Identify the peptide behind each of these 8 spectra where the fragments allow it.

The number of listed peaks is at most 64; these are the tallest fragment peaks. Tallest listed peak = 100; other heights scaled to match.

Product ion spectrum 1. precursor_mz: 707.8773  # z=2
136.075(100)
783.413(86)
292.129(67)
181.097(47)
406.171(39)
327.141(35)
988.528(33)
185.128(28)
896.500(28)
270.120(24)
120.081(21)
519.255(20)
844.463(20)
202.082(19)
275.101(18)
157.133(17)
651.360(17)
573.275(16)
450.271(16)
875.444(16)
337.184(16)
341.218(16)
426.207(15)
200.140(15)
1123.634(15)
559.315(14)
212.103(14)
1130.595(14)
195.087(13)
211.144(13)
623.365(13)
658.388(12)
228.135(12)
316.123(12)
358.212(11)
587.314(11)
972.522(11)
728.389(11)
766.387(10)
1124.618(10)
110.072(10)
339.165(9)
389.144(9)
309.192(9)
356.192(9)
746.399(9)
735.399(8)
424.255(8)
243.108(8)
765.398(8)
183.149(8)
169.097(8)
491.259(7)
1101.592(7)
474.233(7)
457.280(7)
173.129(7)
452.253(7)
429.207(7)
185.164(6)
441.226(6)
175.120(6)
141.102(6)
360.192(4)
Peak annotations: {"y2+ +HN": 270.120, "y3+ +G": 327.141, "y4+ +V": 426.207, "y5+ +F": 573.275, "y7+ +PL": 783.413, "y8+ +L": 896.500, "y10+ +NL": 1123.634, "b2+ +YQ": 292.129, "b3+ +N": 406.171, "b4+ +L": 519.255, "y7-NH3+": 766.387, "b2-NH3+": 275.101, "b3-NH3+": 389.144, "b8-NH3+": 972.522, "a4+": 491.259, "internal-LP-CO": 183.149, "internal-GH": 195.087, "internal-NL-CO": 200.140, "internal-LP": 211.144, "internal-NL": 228.135, "internal-QN": 243.108, "internal-NLL": 341.218, "internal-QNL": 356.192, "internal-PLF": 358.212, "internal-FVGH": 441.226, "internal-PLFV": 457.280, "internal-PLFVGH": 651.360, "imm H": 110.072, "imm F": 120.081, "imm Y": 136.075}
Peptide call: YQNLLPLFVGHN 99%

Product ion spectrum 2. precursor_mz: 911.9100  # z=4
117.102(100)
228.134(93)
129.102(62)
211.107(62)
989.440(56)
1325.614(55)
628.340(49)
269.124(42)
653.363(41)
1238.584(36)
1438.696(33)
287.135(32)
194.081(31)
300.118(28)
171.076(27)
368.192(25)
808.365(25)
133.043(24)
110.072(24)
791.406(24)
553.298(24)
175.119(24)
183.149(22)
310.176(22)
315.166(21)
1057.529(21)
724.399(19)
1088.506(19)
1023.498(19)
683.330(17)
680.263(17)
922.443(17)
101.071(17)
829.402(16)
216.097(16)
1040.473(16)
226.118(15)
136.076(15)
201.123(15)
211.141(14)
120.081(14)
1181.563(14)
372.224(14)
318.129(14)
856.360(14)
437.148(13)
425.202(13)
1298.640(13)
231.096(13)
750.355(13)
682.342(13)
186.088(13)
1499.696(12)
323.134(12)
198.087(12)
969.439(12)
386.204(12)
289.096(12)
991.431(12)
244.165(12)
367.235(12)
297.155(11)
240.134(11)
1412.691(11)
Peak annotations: {"y2+ +KY": 310.176, "y3+ +D": 425.202, "y4+ +K": 553.298, "y5+ +E": 682.342, "y6+ +F": 829.402, "y7+ +C[Carbamidomethyl]": 989.440, "y8+ +V": 1088.506, "y10+ +PL": 1298.640, "y12+ +GG": 1412.691, "y13+ +S": 1499.696, "y13++": 750.355, "b2+ +VQ": 228.134, "b3+ +S": 315.166, "b2-NH3+": 211.107, "b3-H2O+": 297.155, "internal-AGG": 186.088, "internal-GGT-H2O": 198.087, "internal-GGT": 216.097, "internal-AGGT": 287.135, "internal-C[Carbamidomethyl]AG": 289.096, "internal-STE-H2O": 300.118, "internal-STE": 318.129, "internal-GPLV": 367.235, "internal-KDK": 372.224, "internal-C[Carbamidomethyl]FE": 437.148, "imm Q": 101.071, "imm H": 110.072, "imm F": 120.081, "imm C(cam)": 133.043, "imm Y": 136.076}
Peptide call: VQSTELC[Carbamidomethyl]AGHLAGGTDSC[Carbamidomethyl]QGDSGGPLVC[Carbamidomethyl]FEKDKY at M+1 90%

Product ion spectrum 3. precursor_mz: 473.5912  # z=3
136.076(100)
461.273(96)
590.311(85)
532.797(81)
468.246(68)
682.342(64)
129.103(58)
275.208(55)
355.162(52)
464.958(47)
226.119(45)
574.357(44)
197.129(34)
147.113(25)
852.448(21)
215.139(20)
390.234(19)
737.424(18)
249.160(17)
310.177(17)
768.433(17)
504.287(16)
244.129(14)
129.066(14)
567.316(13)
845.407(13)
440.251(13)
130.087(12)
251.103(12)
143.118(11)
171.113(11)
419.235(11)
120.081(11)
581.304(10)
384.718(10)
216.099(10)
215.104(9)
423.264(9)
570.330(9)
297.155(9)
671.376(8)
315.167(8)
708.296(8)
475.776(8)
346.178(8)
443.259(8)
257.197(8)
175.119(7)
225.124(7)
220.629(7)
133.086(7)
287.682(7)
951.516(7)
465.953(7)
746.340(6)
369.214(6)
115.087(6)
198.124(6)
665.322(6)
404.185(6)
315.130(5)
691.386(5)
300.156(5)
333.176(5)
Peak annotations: {"y1+ +K": 147.113, "y2+ +K": 275.208, "y3+ +D": 390.234, "y4+ +A": 461.273, "y5+ +I": 574.357, "y5++": 287.682, "y6+ +Y": 737.424, "y6++": 369.214, "y7+ +D": 852.448, "y8+ +V": 951.516, "b2+ +PQ": 226.119, "b3+ +E": 355.162, "b4+ +I": 468.246, "b5+ +V": 567.316, "b6+ +D": 682.342, "b7+ +Y": 845.407, "y1-H2O+": 129.103, "y1-NH3+": 130.087, "y2-H2O+": 257.197, "y4-H2O+": 443.259, "a2+": 198.124, "a4+": 440.251, "internal-VD": 215.104, "internal-DK": 244.129, "internal-IAD": 300.156, "internal-ADK": 315.167, "imm Y": 136.076}
Peptide call: PQEIVDYIADKK 99%

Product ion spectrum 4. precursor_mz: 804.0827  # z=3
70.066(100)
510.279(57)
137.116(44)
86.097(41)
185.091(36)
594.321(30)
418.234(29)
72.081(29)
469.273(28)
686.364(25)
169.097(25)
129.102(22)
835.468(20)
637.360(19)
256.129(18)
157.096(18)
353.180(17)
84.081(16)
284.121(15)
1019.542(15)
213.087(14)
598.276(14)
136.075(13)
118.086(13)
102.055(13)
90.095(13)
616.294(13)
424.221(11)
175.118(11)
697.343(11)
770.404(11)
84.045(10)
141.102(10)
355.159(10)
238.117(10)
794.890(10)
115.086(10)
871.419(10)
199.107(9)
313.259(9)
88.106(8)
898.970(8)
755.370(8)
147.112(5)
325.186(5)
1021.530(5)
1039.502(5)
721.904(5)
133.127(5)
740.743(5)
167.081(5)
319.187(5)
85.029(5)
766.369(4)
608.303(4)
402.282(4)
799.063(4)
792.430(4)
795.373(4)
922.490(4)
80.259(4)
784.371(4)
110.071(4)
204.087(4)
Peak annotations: {"y1+ +K": 147.112, "y4+ +PPQ": 469.273, "y6+ +PA": 637.360, "y6++": 319.187, "y8+ +PT": 835.468, "y8++": 418.234, "y9+ +S": 922.490, "y10+ +P": 1019.542, "y10++": 510.279, "y12++ +PA": 594.321, "y14++ +PS": 686.364, "y16++ +PA": 770.404, "b6+": 616.294, "b8+ +PA": 784.371, "b9+ +S": 871.419, "b11+ +PA": 1039.502, "y1-H2O+": 129.102, "b3-H2O++": 185.091, "b6-H2O+": 598.276, "b8-H2O+": 766.369, "a1+": 102.055, "internal-AP-CO": 141.102, "internal-AP": 169.097, "internal-PT": 199.107, "internal-PAS-H2O": 238.117, "internal-PAS": 256.129, "internal-PASP": 353.180, "imm P": 70.066, "imm E-H2O": 84.045, "imm K-NH3": 84.081}
Peptide call: EKESAAPASPAPSPAPSPTPAPPQK 90%

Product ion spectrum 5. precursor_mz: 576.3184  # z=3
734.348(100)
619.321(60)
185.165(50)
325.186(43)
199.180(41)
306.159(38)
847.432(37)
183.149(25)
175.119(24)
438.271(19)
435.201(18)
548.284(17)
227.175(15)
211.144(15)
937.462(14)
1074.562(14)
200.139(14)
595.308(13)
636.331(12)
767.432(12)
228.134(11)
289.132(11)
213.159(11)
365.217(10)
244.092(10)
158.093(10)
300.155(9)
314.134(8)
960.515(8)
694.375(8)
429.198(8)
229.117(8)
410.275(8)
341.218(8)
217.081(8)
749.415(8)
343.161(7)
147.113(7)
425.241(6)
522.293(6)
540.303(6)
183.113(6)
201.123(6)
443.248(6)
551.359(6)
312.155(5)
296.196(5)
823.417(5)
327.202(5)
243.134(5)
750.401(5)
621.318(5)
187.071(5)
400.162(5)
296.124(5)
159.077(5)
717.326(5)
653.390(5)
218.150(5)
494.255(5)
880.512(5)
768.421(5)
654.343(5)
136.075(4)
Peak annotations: {"y1+ +R": 175.119, "y2+ +M": 306.159, "y3+ +E": 435.201, "y4+ +L": 548.284, "y5+ +A": 619.321, "y6+ +D": 734.348, "y7+ +I": 847.432, "y8+ +I": 960.515, "y9+ +N": 1074.562, "b2+ +LL": 227.175, "b4+ +SE": 443.248, "b5+ +P": 540.303, "b6+ +I": 653.390, "b7+ +N": 767.432, "b8+ +I": 880.512, "y1-NH3+": 158.093, "y2-NH3+": 289.132, "y6-NH3+": 717.326, "b3-H2O+": 296.196, "b4-H2O+": 425.241, "b5-H2O+": 522.293, "b7-H2O+": 749.415, "b7-NH3+": 750.401, "a2+": 199.180, "internal-DA-CO": 159.077, "internal-LS-H2O": 183.113, "internal-PI-CO": 183.149, "internal-DA": 187.071, "internal-IN-CO": 200.139, "internal-LS": 201.123, "internal-PI": 211.144, "internal-SE": 217.081, "internal-IN": 228.134, "internal-ID": 229.117, "internal-LE": 243.134, "internal-SEP-H2O": 296.124, "internal-IDA": 300.155, "internal-SEP": 314.134, "internal-PIN": 325.186, "internal-INI": 341.218, "internal-DALE": 429.198, "internal-PINI": 438.271}
Peptide call: LLSEPINIIDALEMR 99%

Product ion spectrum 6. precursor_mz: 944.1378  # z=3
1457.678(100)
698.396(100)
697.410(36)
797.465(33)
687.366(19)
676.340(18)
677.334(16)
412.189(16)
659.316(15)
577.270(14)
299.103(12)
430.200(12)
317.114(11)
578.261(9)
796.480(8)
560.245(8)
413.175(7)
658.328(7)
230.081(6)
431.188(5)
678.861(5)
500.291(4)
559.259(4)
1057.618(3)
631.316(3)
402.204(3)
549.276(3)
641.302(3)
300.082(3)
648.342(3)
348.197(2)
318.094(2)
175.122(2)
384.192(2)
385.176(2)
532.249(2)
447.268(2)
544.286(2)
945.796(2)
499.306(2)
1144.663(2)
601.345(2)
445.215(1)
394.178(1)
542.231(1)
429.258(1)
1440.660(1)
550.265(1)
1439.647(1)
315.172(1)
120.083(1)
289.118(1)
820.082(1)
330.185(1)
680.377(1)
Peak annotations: {"y1+ +R": 175.122, "y4+ +PVQ": 499.306, "y6+ +PT": 697.410, "y7+ +V": 796.480, "y6-NH3+": 680.377, "imm F": 120.083}
Peptide call: [Carbamyl]-GSAPGTSFLGSEPARDNSLFVPTPVQR 60% or something unlisted 40%

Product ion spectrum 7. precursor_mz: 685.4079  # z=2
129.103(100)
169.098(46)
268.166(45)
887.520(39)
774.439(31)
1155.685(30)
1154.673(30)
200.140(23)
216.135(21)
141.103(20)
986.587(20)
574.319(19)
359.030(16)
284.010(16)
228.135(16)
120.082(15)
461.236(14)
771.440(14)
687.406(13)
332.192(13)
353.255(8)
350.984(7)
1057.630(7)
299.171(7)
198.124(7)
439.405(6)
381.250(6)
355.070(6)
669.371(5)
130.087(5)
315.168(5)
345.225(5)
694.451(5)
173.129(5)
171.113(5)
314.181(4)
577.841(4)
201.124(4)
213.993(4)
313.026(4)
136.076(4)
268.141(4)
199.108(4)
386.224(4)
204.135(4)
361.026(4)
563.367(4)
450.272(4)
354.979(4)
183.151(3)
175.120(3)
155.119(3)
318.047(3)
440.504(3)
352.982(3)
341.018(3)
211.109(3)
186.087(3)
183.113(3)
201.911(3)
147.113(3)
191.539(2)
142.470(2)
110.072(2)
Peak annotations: {"y1+ +K": 147.113, "y2+ +G": 204.135, "y3+ +Q": 332.192, "y4+ +E": 461.236, "y5+ +L": 574.319, "y6+ +L": 687.406, "y7+ +S": 774.439, "y8+ +I": 887.520, "y9+ +V": 986.587, "y10+ +A": 1057.630, "y11+ +P": 1154.673, "y11++": 577.841, "b2+ +SK": 216.135, "y1-H2O+": 129.103, "y1-NH3+": 130.087, "y3-H2O+": 314.181, "y3-NH3+": 315.168, "b2-H2O+": 198.124, "b2-NH3+": 199.108, "internal-PAV": 268.166, "internal-PAVI": 381.250, "y11+ M+1": 1155.685}
Peptide call: SKPAVISLLEQGK 99%

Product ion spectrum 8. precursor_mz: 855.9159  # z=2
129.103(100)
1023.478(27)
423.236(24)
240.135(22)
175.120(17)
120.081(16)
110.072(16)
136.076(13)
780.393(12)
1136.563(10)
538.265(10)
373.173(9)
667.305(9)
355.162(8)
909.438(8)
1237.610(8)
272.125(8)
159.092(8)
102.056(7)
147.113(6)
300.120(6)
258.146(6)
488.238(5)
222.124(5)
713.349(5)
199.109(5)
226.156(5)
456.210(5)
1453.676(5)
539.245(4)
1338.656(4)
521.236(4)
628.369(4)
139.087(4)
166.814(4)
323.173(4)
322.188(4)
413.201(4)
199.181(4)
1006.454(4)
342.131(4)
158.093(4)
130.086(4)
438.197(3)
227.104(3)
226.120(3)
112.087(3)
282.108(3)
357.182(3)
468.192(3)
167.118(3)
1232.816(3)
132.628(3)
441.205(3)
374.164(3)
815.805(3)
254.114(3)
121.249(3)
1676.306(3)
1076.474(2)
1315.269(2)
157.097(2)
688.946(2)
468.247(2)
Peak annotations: {"y1+ +R": 175.120, "y2+ +F": 322.188, "y3+ +T": 423.236, "y4+ +D": 538.265, "y5+ +E": 667.305, "y6+ +I": 780.393, "y7+ +E": 909.438, "y8+ +N": 1023.478, "y9+ +I": 1136.563, "y10+ +T": 1237.610, "y11+ +T": 1338.656, "y12+ +D": 1453.676, "b2+ +EK": 258.146, "b3+ +D": 373.173, "y1-NH3+": 158.093, "y4-NH3+": 521.236, "y8-NH3+": 1006.454, "b2-H2O+": 240.135, "b3-H2O+": 355.162, "b4-H2O+": 456.210, "a1+": 102.056, "imm R-NH3": 112.087, "imm F": 120.081}
Peptide call: EKDTTINEIEDTFR 99%

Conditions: This sample is of Homo sapiens origin. Fragmentation was done with HCD.